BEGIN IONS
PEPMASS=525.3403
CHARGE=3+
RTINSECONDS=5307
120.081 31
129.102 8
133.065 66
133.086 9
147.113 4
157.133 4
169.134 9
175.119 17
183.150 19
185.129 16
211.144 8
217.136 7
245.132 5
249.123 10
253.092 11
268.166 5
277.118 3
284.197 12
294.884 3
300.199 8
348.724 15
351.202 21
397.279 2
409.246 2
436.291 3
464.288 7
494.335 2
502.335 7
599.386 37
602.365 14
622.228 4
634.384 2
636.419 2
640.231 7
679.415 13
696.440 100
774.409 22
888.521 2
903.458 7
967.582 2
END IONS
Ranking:
* IAVLPIGTIPPTLLR	very strong
Modifications: none; Elemental formula: C75H132N18O18; Matched intensity: 51%; Cleavages seen: 9 of 14; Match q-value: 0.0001
Fragment matches: 175.119 -> y1, 502.335 -> y4, 599.386 -> y5, 300.199 -> y5(2+), 696.440 -> y6, 348.724 -> y6(2+), 967.582 -> y9, 185.129 -> b2, 284.197 -> b3, 397.279 -> b4, 494.335 -> b5, 679.415 -> y6-NH3, 157.133 -> a2, 183.150 -> int. LP-CO, 211.144 -> int. LP, 268.166 -> int. PIG, 409.246 -> int. TIPP

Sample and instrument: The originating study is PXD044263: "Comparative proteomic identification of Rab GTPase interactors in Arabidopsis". The sample was taken from Arabidopsis thaliana. Conditions of this sample: strain: Col-0; material: roots; treatment: naphthyl acetic acid; dose: 5 µM; time: 3 days after treatment (17 days growth); medium: 0.3x Murashige and Skoog, 1% sucrose, liquid; extract: anti-GFP co-immunoprecipitation of crosslinked microsomes. Digestion protease: trypsin. Acquisition was done on Q Exactive.